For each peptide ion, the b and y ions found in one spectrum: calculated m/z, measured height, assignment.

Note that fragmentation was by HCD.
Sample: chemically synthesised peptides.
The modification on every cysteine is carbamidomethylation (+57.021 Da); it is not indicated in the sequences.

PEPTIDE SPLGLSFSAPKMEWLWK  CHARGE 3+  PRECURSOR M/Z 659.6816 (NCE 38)
peak 147.113 / 65 = y(1)
peak 185.092 / 99 = b(2)
peak 298.176 / 13 = b(3)
peak 333.192 / 100 = y(2)
peak 355.198 / 26 = b(4)
peak 446.276 / 14 = y(3)
peak 468.282 / 14 = b(5)
peak 510.770 / 4 = y(7)^2
peak 559.297 / 15 = y(8)^2
peak 632.355 / 18 = y(4)
peak 638.331 / 4 = y(10)^2
peak 702.382 / 4 = b(7)
peak 755.382 / 12 = y(12)^2
peak 761.398 / 15 = y(5)
peak 840.434 / 5 = y(14)^2
peak 892.439 / 16 = y(6)
peak 945.503 / 3 = y(16)^2
peak 1020.534 / 10 = y(7)
peak 1117.586 / 37 = y(8)
peak 1188.623 / 15 = y(9)
peak 1275.655 / 6 = y(10)

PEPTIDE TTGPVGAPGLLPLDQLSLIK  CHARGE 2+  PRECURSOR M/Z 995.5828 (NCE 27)
peak 147.113 / 2 = y(1)
peak 203.103 / 1 = b(2)
peak 260.124 / 1 = b(3)
peak 260.197 / 2 = y(2)
peak 357.177 / 2 = b(4)
peak 373.281 / 1 = y(3)
peak 456.245 / 9 = b(5)
peak 460.313 / 4 = y(4)
peak 513.267 / 4 = b(6)
peak 573.397 / 1 = y(5)
peak 584.304 / 34 = b(7)
peak 681.357 / 1 = b(8)
peak 701.456 / 6 = y(6)
peak 703.935 / 9 = y(13)^2
peak 738.378 / 1 = b(9)
peak 739.453 / 2 = y(14)^2
peak 816.483 / 2 = y(7)
peak 817.498 / 2 = y(16)^2
peak 851.462 / 6 = b(10)
peak 866.024 / 9 = y(17)^2
peak 894.535 / 16 = y(18)^2
peak 945.059 / 2 = y(19)^2
peak 964.546 / 13 = b(11)
peak 1026.619 / 31 = y(9)
peak 1139.703 / 13 = y(10)
peak 1252.787 / 2 = y(11)
peak 1309.809 / 5 = y(12)
peak 1406.862 / 100 = y(13)
peak 1477.899 / 6 = y(14)
peak 1534.920 / 14 = y(15)

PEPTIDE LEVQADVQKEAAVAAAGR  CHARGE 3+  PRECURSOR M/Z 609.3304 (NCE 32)
peak 175.119 / 7 = y(1)
peak 232.140 / 2 = y(2)
peak 243.134 / 98 = b(2)
peak 303.178 / 10 = y(3)
peak 342.202 / 12 = b(3)
peak 374.215 / 27 = y(4)
peak 445.252 / 65 = y(5)
peak 470.261 / 2 = b(4)
peak 472.270 / 11 = y(10)^2
peak 544.320 / 32 = y(6)
peak 570.798 / 2 = b(10)^2
peak 585.833 / 10 = y(12)^2
peak 606.317 / 3 = b(11)^2
peak 615.357 / 37 = y(7)
peak 643.347 / 17 = y(13)^2
peak 656.325 / 3 = b(6)
peak 678.865 / 56 = y(14)^2
peak 686.394 / 35 = y(8)
peak 691.370 / 7 = b(13)^2
peak 742.894 / 41 = y(15)^2
peak 755.393 / 6 = b(7)
peak 792.429 / 100 = y(16)^2
peak 815.437 / 37 = y(9)
peak 856.950 / 29 = y(17)^2
peak 883.452 / 3 = b(8)
peak 943.532 / 21 = y(10)
peak 1071.591 / 15 = y(11)

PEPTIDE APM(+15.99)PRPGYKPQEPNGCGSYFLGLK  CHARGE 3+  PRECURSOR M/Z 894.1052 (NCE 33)
peak 147.113 / 62 = y(1)
peak 169.097 / 13 = b(2)
peak 260.197 / 29 = y(2)
peak 316.133 / 7 = b(3)
peak 317.218 / 75 = y(3)
peak 430.302 / 35 = y(4)
peak 556.289 / 7 = b(10)^2
peak 569.286 / 15 = b(5)
peak 577.371 / 25 = y(5)
peak 620.319 / 6 = b(11)^2
peak 656.821 / 34 = y(12)^2
peak 684.840 / 21 = b(12)^2
peak 733.366 / 6 = b(13)^2
peak 740.434 / 10 = y(6)
peak 790.388 / 4 = b(14)^2
peak 827.466 / 11 = y(7)
peak 833.898 / 21 = y(15)^2
peak 884.488 / 23 = y(8)
peak 886.424 / 19 = b(8)
peak 970.941 / 11 = b(18)^2
peak 1014.519 / 38 = b(9)
peak 1044.518 / 14 = y(9)
peak 1052.472 / 19 = b(19)^2
peak 1056.515 / 4 = y(19)^2
peak 1101.540 / 35 = y(10)
peak 1126.007 / 13 = b(20)^2
peak 1183.092 / 7 = y(21)^2
peak 1211.059 / 6 = b(22)^2
peak 1215.583 / 19 = y(11)
peak 1239.630 / 5 = b(11)
peak 1312.635 / 100 = y(12)
peak 1368.673 / 13 = b(12)
peak 1441.678 / 11 = y(13)

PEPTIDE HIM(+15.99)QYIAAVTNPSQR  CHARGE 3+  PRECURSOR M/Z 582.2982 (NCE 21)
peak 175.119 / 6 = y(1)
peak 244.135 / 9 = y(4)^2
peak 301.156 / 9 = y(5)^2
peak 345.157 / 21 = b(5)^2
peak 351.680 / 17 = y(6)^2
peak 390.210 / 3 = y(3)
peak 401.214 / 9 = y(7)^2
peak 401.699 / 37 = b(6)^2
peak 436.733 / 7 = y(8)^2
peak 437.218 / 82 = b(7)^2
peak 472.251 / 9 = y(9)^2
peak 472.737 / 91 = b(8)^2
peak 487.262 / 86 = y(4)
peak 522.271 / 47 = b(9)^2
peak 526.244 / 6 = b(4)
peak 572.795 / 100 = b(10)^2
peak 601.305 / 58 = y(5)
peak 689.308 / 23 = b(5)
peak 702.353 / 97 = y(6)
peak 747.872 / 5 = y(13)^2
peak 801.421 / 31 = y(7)
peak 802.392 / 32 = b(6)
peak 872.458 / 25 = y(8)
peak 873.429 / 34 = b(7)
peak 943.496 / 26 = y(9)
peak 944.466 / 72 = b(8)
peak 1043.534 / 15 = b(9)